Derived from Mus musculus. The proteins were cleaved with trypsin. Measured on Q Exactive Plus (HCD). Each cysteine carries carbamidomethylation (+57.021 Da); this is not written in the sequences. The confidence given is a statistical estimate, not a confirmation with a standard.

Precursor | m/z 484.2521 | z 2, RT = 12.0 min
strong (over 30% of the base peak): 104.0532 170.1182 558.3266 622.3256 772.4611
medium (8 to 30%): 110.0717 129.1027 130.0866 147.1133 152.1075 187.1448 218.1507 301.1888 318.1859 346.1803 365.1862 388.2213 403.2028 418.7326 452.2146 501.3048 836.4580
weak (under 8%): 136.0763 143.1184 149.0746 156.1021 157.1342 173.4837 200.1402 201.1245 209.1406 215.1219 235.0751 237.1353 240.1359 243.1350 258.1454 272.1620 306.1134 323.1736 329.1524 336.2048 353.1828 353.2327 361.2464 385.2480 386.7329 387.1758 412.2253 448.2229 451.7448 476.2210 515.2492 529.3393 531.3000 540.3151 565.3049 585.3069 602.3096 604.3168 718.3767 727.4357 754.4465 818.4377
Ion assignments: 147.1133 is y1 +K, 218.1507 is y2 +A, 365.1862 is y3 +M[+15.9949], 452.2146 is y4 +S, 565.3049 is y5 +L, 622.3256 is y6 +G, 836.4580 is y7 +K[+86.0368], 418.7326 is y7++, 346.1803 is b2 +MK[+86.0368], 403.2028 is b3 +G, 129.1027 is y1-H2O, 130.0866 is y1-NH3, 200.1402 is y2-H2O, 201.1245 is y2-NH3, 301.1888 is y3-CH4SO, 388.2213 is y4-CH4SO, 501.3048 is y5-CH4SO, 558.3266 is y6-CH4SO, 604.3168 is y6-H2O, 772.4611 is y7-CH4SO, 386.7329 is y7-CH4SO++, 329.1524 is b2-NH3, 585.3069 is b5-H2O, 318.1859 is a2, 240.1359 is int(GLS-H2O), 258.1454 is int(GLS), 306.1134 is int(SM[+15.9949]A), 385.2480 is int(K[+86.0368]GL), 104.0532 is imm(M)
Proposed peptide: MK[+86.0368]GLSM[+15.9949]AK
ID confidence: good
Competing matches: -
PTMs: hydroxyisobutyrylation on K2 and oxidation on M6
Elemental formula: C40H74N10O13S2
Mass error: +1.9 ppm
Backbone bonds with an ion: 7 of 7
Protein: Beta-synuclein (Sncb, Q91ZZ3)
Location: 5-12
Species: Mus musculus
Measured neutral mass: 966.490 Da
Specificity: one end was not made by the enzyme